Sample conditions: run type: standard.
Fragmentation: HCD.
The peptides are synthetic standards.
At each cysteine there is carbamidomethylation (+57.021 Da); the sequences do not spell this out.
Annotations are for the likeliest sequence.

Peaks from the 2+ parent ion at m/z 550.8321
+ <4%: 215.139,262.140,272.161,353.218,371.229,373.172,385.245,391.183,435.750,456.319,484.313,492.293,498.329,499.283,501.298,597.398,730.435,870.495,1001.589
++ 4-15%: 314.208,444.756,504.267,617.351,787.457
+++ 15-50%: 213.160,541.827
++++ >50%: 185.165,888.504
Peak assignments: 262.14: y2, 391.18: y3, 504.27: y4, 617.35: y5, 730.44: y6, 787.46: y7, 888.50: y8, 444.76: y8^2, 1001.59: y9, 501.30: y9^2, 213.16: b2, 314.21: b3, 371.23: b4, 484.31: b5, 597.40: b6, 373.17: y3-H2O, 870.50: y8-H2O, 435.75: y8-H2O^2, 492.29: y9-H2O^2, 353.22: b4-H2O, 185.17: a2, 456.32: a5, 541.83: precursor-H2O^2, 215.14: internal-IT, 272.16: internal-ITG, 385.25: internal-ITGL
Possible identities:
- VITGLLIEDK (confidence 99%)
Modifications: none | Formula: C50H89N11O16 | Theoretical neutral mass: 1099.6489 Da | Bonds covered: 8 of 9 | Measured neutral mass: 1099.650 Da